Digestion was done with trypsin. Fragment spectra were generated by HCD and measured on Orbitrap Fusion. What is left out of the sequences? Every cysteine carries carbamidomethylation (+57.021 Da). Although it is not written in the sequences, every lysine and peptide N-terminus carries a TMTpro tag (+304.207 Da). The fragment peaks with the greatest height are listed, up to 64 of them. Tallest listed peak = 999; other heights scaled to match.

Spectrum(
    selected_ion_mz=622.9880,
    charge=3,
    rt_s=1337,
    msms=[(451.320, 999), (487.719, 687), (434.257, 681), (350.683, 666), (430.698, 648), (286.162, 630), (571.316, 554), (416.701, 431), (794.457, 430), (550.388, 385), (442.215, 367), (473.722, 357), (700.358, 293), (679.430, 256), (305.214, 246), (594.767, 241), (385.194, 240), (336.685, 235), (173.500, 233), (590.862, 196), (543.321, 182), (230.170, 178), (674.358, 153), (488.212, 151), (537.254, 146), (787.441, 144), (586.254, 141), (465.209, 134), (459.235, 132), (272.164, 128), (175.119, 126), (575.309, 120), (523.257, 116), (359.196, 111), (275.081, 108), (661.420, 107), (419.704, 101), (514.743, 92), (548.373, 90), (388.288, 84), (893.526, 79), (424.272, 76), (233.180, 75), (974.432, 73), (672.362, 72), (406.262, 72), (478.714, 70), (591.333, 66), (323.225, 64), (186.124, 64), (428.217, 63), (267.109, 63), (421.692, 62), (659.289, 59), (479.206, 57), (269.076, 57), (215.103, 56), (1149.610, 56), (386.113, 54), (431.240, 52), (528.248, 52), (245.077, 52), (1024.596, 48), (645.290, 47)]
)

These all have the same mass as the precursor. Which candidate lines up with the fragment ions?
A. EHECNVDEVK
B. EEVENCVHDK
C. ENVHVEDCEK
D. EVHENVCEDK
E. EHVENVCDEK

The peptide is EHECNVDEVK (A).

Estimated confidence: near certain
Identified fragments:
int. VD 215.103
int. DE 245.077
int. HE 267.109
int. CN 275.081
b2^2 286.162
tag ion 305.214
b3^2 350.683
a1 406.262
b4-H2O^2 421.692
b4^2 430.698
b1 434.257
y1 451.320
b5-H2O^2 478.714
b5-NH3^2 479.206
b5^2 487.719
b6-H2O^2 528.248
b6^2 537.254
a2 543.321
y2 550.388
b2 571.316
b7-NH3^2 586.254
b7^2 594.767
b8^2 659.289
y3-H2O 661.420
a3 672.362
y3 679.430
b3 700.358
y4 794.457
y5 893.526
b5 974.432